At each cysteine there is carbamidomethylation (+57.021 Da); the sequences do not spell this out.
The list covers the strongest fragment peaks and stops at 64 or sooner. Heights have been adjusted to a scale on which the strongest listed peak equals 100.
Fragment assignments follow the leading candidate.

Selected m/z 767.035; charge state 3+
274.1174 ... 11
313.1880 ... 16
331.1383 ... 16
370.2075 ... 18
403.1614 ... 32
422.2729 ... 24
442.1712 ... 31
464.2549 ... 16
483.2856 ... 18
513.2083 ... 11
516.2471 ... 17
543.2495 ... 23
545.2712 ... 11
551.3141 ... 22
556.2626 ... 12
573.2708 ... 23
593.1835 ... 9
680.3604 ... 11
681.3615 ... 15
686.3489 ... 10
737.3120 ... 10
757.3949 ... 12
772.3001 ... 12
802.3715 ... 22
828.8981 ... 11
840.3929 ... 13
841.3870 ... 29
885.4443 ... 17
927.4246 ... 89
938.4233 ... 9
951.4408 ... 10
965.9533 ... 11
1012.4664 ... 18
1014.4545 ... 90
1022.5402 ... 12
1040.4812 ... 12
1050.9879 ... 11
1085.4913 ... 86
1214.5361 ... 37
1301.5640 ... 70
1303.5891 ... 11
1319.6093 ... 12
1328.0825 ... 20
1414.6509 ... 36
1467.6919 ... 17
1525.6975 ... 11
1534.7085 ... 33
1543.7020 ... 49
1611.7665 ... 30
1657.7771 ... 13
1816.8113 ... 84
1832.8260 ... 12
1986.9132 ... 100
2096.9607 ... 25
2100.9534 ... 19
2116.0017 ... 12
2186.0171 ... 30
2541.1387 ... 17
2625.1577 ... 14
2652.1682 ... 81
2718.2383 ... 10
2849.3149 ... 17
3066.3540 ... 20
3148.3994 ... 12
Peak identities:
313.1880  b3+
370.2075  b4+
403.1614  int. CLE
422.2729  y3+
483.2856  b5+
516.2471  int. ICLE
543.2495  y9++
551.3141  y4+
680.3604  y5+
828.8981  y14++
840.3929  y6+
885.4443  b8+
927.4246  y7+
1014.4545  y8+
1085.4913  y9+
1214.5361  y10+
1301.5640  y11+
1414.6509  y12+
1525.6975  y13-H2O+
1543.7020  y13+
1816.8113  y15+
1986.9132  y17+
2096.9607  y18-H2O+
2186.0171  y19+
Likeliest peptide: LAQGICLELSEASSCEEFKK, 99%
Mods: only the fixed ones
Elemental formula: C97H159N25O35S2
Theoretical neutral mass: 2298.0872 Da
Explained intensity: 58%
Bonds covered: 16 of 19
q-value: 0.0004
Source protein: Hematopoietic progenitor cell antigen CD34 (Cd34, Q64314)
Location: 182-201
Taxon: Mus musculus

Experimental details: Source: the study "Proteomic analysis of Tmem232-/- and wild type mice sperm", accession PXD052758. Taxon: Mus musculus. Sample conditions: material: sperm from caudal epididymis; time: 8 weeks old; multiplexed genotypes: Tmem232 knockout and wild type. Digest: trypsin. Recorded on timsTOF Pro. Charge deconvolution was applied to those fragments whose charge was readable.